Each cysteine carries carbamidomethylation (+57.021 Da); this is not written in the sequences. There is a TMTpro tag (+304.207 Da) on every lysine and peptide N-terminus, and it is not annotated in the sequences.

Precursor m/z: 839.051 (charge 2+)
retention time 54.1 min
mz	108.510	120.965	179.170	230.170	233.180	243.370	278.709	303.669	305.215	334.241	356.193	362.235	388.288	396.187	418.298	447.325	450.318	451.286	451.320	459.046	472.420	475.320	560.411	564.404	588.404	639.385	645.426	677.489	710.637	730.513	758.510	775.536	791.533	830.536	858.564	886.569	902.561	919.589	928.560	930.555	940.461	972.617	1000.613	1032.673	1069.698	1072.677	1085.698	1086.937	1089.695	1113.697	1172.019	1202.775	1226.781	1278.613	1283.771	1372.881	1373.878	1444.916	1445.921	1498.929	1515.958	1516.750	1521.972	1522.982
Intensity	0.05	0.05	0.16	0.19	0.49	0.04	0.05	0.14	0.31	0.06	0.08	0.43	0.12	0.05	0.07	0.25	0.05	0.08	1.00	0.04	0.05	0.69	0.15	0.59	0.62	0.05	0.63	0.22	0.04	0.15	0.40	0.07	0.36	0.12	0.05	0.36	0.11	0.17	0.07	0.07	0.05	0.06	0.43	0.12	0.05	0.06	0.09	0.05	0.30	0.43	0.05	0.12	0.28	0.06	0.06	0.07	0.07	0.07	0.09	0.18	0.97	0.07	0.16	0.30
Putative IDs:
1. GLLGLQNLLK: 0.99
PTMs: only the fixed ones
Elemental formula: C65[13C]14H139N15[15N]4O19
Calculated mass: 1676.0846 Da
Explained intensity: 67%
Backbone bonds with an ion: 9 of 9
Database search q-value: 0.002
Peptide ends: one end was not made by the enzyme
Fragment assignments: 305.215 whole tag, 334.241 a(1), 356.193 LQN internal, 362.235 b(1), 447.325 a(2), 451.320 y(1), 475.320 b(2), 560.411 a(3), 564.404 y(2), 588.404 b(3), 645.426 b(4), 677.489 y(3), 730.513 a(5), 758.510 b(5), 791.533 y(4), 830.536 parent-NH3(2+), 886.569 b(6), 902.561 y(5)-NH3, 919.589 y(5), 972.617 a(7), 1000.613 b(7), 1032.673 y(6), 1072.677 y(7)-NH3, 1085.698 a(8), 1089.695 y(7), 1113.697 b(8), 1202.775 y(8), 1226.781 b(9)

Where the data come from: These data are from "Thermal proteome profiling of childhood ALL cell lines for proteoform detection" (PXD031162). Sample organism: Homo sapiens. The sample: material: cells; health: childhood B cell precursor acute lymphoblastic leukemia; extract: soluble protein after heat treatment; fraction: 56. Protease used: trypsin. Acquisition: HCD on Q Exactive HF.